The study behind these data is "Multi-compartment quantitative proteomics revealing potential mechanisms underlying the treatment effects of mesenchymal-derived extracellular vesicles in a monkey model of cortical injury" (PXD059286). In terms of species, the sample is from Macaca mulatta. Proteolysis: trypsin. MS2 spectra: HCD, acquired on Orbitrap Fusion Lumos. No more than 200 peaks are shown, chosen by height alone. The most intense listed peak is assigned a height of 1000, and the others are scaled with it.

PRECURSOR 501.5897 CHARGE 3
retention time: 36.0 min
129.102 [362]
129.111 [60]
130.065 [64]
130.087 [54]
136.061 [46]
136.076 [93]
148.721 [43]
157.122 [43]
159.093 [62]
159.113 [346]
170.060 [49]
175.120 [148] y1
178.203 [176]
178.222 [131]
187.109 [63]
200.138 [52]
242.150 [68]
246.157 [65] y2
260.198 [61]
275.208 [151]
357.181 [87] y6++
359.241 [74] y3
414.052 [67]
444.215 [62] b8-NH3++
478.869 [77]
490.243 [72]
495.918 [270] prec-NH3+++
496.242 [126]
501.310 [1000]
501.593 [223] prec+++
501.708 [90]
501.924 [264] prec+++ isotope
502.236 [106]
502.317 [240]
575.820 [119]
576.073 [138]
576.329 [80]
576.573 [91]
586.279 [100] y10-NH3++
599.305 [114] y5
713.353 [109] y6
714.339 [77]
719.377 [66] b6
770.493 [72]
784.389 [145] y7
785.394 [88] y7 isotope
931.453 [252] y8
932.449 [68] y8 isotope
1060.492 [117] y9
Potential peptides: {"KSVQEFANCHLAR": 0.99}
PTMs: none
Chemical formula: C64H103N21O19S
Monoisotopic mass: 1501.7460 Da
Precursor error: +0.9 ppm
Cleavages seen: 8 of 12
Neutral mass: 1501.747 Da